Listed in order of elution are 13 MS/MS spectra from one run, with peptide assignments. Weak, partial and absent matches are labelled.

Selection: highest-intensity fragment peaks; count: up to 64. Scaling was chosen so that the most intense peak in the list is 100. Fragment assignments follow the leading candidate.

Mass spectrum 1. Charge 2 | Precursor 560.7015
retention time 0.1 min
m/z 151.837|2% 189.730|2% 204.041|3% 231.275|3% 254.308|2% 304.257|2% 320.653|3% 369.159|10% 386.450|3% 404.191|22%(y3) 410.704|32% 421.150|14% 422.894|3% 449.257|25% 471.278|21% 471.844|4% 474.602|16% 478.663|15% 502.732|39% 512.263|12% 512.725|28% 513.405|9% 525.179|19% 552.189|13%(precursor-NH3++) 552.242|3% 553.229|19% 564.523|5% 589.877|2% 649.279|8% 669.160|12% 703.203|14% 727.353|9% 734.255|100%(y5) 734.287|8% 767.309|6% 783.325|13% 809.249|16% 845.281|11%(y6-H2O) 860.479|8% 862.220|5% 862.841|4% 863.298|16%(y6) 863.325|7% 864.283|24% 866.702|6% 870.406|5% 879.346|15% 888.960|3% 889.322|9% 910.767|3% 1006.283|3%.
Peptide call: EQESY[Phospho]DNR, 0.90

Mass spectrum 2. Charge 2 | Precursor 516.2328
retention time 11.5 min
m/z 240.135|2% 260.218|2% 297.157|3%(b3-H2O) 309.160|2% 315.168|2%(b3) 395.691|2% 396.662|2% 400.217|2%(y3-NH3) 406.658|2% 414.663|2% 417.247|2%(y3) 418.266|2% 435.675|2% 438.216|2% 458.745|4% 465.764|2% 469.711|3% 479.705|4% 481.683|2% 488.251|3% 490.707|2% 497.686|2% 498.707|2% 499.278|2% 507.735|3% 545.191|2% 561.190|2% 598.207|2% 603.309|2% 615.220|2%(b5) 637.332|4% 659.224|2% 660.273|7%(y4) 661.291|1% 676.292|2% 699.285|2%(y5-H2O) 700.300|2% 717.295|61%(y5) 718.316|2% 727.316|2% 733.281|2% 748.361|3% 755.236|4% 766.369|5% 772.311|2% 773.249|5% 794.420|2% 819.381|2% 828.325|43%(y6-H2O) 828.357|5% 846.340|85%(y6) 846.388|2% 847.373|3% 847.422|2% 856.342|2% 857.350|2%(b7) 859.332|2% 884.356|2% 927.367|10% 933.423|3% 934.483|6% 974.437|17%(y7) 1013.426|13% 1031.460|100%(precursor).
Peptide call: GKEGY[Phospho]IER, 0.99

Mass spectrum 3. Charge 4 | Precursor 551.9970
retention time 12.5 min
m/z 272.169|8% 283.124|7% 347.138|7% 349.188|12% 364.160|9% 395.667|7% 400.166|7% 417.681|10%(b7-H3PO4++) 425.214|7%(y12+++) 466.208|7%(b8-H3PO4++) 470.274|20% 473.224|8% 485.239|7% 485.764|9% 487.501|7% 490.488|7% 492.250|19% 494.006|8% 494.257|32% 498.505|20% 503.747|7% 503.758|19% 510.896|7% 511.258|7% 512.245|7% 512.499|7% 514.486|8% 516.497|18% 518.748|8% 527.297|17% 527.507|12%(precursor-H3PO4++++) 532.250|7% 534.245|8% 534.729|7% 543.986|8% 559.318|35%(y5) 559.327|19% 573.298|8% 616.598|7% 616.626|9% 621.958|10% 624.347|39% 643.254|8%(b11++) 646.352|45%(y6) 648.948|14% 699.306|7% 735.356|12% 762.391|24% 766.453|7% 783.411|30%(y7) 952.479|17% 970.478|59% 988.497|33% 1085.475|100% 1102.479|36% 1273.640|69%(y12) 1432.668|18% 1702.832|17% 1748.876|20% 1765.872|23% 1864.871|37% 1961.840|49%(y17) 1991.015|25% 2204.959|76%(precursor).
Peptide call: DKPRS[Phospho]TS[Phospho]PAGQHHSPISSR, 0.50; or DKPRST[Phospho]S[Phospho]PAGQHHSPISSR, 0.30; or DKPRS[Phospho]T[Phospho]SPAGQHHSPISSR, 0.05
Localization is not certain.

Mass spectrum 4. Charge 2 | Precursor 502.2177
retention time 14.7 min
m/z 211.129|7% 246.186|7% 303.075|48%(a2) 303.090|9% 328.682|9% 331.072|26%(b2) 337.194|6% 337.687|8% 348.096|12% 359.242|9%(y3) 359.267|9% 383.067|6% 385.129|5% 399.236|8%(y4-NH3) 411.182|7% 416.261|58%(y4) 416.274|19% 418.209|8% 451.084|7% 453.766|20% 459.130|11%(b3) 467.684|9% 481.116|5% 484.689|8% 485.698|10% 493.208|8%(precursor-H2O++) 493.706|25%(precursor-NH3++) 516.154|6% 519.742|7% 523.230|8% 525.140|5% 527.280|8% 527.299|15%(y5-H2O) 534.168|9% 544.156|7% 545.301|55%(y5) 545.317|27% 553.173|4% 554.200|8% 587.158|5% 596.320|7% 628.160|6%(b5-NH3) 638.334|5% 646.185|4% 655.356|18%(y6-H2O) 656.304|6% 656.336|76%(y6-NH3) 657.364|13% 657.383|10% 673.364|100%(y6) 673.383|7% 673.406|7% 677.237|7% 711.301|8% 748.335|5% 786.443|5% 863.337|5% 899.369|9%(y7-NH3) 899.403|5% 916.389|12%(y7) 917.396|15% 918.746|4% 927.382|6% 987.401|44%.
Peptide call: SY[Phospho]QEGLAR, 0.99

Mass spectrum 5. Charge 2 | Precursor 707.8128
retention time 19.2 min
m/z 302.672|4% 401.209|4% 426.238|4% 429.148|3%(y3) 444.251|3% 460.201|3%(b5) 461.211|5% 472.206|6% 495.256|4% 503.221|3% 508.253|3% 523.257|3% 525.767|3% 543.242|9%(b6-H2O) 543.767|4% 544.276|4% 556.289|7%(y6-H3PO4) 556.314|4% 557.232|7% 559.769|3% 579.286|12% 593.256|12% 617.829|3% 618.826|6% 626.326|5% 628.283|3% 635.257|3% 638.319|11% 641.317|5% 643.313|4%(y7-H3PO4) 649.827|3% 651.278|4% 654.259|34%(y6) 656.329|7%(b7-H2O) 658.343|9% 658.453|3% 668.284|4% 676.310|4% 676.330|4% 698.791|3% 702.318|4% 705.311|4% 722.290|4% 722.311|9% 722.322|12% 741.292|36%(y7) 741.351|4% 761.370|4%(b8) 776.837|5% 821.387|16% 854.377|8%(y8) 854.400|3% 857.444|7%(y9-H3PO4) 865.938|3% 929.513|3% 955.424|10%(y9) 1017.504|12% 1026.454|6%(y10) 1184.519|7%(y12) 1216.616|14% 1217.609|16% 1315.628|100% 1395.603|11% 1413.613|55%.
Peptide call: ETSAATLSPGAS[Phospho]SR, 0.50; or ETSAATLSPGASS[Phospho]R, 0.45
Localization is not certain.

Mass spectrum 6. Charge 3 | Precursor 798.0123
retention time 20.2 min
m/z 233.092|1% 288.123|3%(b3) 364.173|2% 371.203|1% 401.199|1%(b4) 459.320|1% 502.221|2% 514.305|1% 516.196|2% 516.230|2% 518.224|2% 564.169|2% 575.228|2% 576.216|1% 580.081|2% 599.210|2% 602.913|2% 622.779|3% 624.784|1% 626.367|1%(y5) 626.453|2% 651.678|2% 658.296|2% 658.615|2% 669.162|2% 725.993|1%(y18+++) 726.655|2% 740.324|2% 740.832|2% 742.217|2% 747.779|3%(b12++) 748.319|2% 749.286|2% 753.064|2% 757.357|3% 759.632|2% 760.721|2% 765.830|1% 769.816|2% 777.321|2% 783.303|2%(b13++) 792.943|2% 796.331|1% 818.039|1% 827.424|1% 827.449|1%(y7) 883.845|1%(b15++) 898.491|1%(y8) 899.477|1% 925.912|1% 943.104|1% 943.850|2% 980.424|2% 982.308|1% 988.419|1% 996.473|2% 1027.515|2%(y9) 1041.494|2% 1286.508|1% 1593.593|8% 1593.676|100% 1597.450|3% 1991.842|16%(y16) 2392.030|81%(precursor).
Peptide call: SEALPEHTPY[Phospho]C[Carbamidomethyl]EASNPRPEK, 0.65; or SEALPEHT[Phospho]PYC[Carbamidomethyl]EASNPRPEK, 0.20
Localization is not certain.

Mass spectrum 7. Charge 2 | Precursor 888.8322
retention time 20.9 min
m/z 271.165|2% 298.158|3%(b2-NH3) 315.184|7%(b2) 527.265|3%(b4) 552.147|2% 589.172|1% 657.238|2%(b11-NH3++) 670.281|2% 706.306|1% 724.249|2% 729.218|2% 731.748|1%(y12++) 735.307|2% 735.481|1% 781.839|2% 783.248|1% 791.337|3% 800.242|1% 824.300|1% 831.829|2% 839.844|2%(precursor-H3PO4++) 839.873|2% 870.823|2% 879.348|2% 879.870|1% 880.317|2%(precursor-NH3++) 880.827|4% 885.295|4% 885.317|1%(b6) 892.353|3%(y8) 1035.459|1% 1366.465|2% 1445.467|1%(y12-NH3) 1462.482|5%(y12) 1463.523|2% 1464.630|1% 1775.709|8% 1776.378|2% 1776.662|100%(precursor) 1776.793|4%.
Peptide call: WKPDY[Phospho]DSAASEY[Phospho]GK, 0.45; or WKPDY[Phospho]DSAAS[Phospho]EYGK, 0.05; or WKPDY[Phospho]DS[Phospho]AASEYGK, 0.05; or something else, 0.45
Localization is not certain.

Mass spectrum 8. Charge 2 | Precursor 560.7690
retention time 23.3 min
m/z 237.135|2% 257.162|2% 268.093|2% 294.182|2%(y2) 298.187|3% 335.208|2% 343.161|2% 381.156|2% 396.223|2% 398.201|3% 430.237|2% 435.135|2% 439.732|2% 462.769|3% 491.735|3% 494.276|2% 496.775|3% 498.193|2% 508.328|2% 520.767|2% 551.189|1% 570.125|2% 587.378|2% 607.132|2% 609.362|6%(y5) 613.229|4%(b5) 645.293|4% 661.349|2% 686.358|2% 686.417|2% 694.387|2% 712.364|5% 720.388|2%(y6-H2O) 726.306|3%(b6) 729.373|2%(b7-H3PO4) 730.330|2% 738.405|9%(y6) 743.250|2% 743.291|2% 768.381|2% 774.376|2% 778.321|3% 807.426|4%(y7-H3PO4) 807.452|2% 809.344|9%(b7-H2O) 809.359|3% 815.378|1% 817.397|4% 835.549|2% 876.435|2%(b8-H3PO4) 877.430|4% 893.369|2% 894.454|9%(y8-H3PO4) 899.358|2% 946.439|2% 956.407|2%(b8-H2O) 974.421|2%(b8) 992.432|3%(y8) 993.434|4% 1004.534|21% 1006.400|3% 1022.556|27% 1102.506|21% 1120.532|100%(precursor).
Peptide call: KSS[Phospho]ETLTFK, 0.70; or KS[Phospho]SETLTFK, 0.25
Localization is not certain.

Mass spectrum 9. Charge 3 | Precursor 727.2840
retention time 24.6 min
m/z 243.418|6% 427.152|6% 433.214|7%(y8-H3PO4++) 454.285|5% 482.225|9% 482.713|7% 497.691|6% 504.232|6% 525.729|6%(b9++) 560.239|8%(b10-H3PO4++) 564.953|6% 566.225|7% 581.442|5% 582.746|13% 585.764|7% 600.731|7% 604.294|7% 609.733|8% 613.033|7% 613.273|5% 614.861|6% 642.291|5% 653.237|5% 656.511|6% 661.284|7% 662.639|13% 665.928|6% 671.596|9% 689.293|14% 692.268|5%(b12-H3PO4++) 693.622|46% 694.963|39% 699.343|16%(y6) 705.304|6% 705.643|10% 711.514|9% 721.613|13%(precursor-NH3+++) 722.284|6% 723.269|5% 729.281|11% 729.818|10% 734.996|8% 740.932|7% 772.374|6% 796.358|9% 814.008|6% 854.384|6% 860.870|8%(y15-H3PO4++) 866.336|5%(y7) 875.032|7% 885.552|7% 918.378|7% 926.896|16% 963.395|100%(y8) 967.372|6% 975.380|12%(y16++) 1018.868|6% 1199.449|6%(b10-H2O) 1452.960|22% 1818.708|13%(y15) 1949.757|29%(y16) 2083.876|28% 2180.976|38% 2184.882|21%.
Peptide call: TEMDKSPFNS[Phospho]PS[Phospho]PQDSPR, 0.45; or TEMDKS[Phospho]PFNSPS[Phospho]PQDSPR, 0.45
Localization is not certain.

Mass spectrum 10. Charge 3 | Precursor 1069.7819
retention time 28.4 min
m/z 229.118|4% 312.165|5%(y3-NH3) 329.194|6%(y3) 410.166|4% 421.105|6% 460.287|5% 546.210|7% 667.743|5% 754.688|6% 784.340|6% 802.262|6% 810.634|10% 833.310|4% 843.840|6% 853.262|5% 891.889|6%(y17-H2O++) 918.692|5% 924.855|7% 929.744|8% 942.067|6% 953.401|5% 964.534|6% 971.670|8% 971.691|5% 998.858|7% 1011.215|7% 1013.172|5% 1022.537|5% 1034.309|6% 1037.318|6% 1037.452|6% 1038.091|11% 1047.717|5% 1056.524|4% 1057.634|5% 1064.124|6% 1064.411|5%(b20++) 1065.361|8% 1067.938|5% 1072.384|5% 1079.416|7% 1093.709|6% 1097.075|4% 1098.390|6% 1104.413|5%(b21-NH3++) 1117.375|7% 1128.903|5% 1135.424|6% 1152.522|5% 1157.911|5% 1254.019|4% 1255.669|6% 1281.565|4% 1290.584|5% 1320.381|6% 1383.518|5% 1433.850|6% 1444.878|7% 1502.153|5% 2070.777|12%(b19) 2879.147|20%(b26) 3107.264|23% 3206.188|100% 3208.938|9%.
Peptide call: RTC[Carbamidomethyl]ETGEPM[Oxidation]EAESGDTSSEGPAQVY[Phospho]LPGR, 0.60; or something else, 0.40

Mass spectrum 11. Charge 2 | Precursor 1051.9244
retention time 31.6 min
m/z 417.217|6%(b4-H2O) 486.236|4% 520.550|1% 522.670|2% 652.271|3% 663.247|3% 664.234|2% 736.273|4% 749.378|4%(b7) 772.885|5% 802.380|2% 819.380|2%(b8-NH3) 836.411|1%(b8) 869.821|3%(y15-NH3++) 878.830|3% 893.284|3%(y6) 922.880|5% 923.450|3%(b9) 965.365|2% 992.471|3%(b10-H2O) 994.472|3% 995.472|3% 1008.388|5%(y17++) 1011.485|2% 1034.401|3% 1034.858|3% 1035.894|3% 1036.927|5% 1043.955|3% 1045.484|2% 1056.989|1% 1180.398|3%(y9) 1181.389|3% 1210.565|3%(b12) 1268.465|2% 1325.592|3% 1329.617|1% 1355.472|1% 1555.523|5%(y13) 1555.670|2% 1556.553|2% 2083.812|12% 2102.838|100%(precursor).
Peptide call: SFISISNSSSAENDNY[Phospho]C[Carbamidomethyl]K, 0.90

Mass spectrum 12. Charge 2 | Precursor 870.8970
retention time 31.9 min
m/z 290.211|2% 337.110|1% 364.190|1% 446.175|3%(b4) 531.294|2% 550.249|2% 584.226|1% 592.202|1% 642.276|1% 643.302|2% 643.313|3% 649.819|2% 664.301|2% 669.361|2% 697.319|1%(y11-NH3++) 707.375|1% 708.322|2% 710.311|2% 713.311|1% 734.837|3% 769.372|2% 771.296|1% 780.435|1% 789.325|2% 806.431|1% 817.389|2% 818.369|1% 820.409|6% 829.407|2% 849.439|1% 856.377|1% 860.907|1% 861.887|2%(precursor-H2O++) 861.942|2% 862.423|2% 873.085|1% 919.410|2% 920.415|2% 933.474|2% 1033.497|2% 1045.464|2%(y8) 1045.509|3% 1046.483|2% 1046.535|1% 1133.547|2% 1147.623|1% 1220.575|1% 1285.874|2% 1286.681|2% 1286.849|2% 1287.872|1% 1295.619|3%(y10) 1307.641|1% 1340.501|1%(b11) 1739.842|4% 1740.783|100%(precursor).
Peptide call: IC[Carbamidomethyl]GDIHGQY[Phospho]TDLLR, 0.35; or IC[Carbamidomethyl]GDIHGQYT[Phospho]DLLR, 0.20; or something else, 0.45
Localization is not certain.

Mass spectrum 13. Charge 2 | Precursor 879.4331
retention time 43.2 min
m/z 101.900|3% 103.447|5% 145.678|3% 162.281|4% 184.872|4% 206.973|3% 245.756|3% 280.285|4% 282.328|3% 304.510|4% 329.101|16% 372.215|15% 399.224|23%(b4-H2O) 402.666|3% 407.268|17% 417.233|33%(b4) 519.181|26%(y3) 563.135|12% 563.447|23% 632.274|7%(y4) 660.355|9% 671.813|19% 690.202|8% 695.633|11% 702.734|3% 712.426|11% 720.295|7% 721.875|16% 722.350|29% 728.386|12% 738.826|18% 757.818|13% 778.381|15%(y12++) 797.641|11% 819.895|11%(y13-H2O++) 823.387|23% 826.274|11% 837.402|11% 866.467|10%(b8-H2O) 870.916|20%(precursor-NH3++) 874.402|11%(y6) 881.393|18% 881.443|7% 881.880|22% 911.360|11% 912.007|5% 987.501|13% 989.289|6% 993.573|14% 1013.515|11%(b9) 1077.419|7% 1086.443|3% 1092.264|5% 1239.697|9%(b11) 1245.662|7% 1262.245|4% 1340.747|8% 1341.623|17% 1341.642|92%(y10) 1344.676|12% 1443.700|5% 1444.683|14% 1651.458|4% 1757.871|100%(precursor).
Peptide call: TTITPEQLEILY[Phospho]EK, 0.90

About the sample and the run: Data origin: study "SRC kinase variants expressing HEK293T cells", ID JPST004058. The biological source of the sample is Homo sapiens. The sample: strain: HEK293T; material: cell lysate; extract: TiO2 phosphopeptide enrichment. Protease used: trypsin.